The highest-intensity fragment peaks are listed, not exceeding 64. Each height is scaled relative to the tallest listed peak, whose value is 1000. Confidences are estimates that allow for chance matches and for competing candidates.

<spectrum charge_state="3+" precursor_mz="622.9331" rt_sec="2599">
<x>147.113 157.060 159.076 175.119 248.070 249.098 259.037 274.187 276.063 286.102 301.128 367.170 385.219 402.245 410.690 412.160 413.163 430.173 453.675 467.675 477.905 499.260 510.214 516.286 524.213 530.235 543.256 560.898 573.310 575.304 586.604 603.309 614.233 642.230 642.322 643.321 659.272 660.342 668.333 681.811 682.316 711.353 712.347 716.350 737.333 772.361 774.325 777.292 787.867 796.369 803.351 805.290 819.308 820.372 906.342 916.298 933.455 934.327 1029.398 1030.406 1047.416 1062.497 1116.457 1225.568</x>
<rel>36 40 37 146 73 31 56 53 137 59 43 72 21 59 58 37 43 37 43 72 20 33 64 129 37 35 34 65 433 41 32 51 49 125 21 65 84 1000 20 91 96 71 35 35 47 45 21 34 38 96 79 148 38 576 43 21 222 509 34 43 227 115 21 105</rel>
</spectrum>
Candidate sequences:
- DC(+57.02)TQHYELC(+57.02)SGNQVR | firm
Molecular formula: C74H115N25O28S2
Calculated mass: 1865.7785 Da
Mass error: -0.5 ppm
Matched intensity: 83%
Species: Homo sapiens
What each peak is:
175.119: y1
274.187: y2
402.245: y3
516.286: y4
573.310: y5
660.342: y6
820.372: y7
410.690: y7++
933.455: y8
1062.497: y9
1225.568: y10
681.811: y11++
796.369: y13++
276.063: b2
642.230: b5
805.290: b6
934.327: b7
467.675: b7++
1047.416: b8
524.213: b8++
385.219: y3-NH3
499.260: y4-NH3
643.321: y6-NH3
803.351: y7-NH3
737.333: y12-NH3++
1029.398: b8-H2O
248.070: a2
614.233: a5
777.292: a6
906.342: a7
301.128: internal HY
367.170: internal TQH
412.160: internal HYE-H2O
430.173: internal HYE
530.235: internal TQHY
543.256: internal HYEL
682.316: y11++ iso1
1030.406: b8-H2O iso1

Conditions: Source species: Homo sapiens. The sample: strain: NB4; material: cells; medium: RPMI-1640; method: label-free nanoLC-MS/MS, Q Exactive, Top10 HCD. The spectra were recorded with HCD fragmentation.